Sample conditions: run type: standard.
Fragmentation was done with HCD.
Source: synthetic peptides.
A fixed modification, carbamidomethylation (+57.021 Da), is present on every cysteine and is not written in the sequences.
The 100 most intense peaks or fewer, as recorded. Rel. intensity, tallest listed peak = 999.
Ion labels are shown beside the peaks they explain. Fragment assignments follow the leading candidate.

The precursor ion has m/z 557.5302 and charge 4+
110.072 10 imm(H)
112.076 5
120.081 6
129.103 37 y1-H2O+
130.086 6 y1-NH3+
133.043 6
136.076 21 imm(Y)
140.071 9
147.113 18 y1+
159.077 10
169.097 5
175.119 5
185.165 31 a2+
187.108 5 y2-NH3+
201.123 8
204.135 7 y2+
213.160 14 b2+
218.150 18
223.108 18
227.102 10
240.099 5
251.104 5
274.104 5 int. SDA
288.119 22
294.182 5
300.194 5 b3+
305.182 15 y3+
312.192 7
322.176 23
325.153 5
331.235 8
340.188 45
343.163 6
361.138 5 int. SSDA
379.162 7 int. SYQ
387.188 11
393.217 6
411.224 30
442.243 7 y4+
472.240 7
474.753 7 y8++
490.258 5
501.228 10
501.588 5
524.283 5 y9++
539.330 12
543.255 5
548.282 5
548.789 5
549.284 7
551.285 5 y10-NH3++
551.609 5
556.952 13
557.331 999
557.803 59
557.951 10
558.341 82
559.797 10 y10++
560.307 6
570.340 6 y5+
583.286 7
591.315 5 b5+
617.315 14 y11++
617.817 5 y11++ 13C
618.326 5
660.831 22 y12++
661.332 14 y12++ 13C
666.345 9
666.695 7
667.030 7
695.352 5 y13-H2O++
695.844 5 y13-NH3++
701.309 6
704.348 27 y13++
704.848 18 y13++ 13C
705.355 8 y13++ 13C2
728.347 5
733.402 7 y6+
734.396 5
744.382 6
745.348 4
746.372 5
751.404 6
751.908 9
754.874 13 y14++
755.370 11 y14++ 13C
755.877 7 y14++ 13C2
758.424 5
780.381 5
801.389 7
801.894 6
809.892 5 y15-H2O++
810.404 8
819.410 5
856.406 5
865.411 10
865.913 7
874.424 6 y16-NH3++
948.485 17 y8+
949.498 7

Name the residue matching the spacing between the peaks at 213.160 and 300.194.
The gap is 87.034, which matches serine (S), residue mass 87.032.

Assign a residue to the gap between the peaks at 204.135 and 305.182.
Subtraction gives 101.047, which matches the residue mass of threonine (T) (101.048).

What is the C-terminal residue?
Lysine (K)

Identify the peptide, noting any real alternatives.
1. VLSYQQTSSDAVSQYKHTGK - 0.99

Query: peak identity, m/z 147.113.
mz=147.113; ion=y1+; description=the last residue (K), charge 1+

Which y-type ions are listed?
y1, y2, y3, y4, y5, y6, y8, y9, y10, y11, y12, y13 and y14.